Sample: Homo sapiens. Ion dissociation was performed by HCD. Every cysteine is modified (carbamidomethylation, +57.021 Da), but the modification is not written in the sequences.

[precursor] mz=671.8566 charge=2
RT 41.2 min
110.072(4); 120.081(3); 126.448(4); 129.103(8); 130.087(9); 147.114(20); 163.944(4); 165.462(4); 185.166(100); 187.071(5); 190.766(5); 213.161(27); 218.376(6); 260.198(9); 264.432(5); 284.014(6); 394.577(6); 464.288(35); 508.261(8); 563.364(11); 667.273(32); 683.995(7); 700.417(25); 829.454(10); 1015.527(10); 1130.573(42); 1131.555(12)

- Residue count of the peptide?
  Residues: 12.

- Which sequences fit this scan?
  LVDGEEHVGFLK - secure

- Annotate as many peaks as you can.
  H immonium 110.072; F immonium 120.081; y1-H2O 129.103; y1-NH3 130.087; y1 147.114; a2 185.166; int GE 187.071; b2 213.161; y2 260.198; y4 464.288; y9^2+ 508.261; y5 563.364; y6 700.417; y7 829.454; y9 1015.527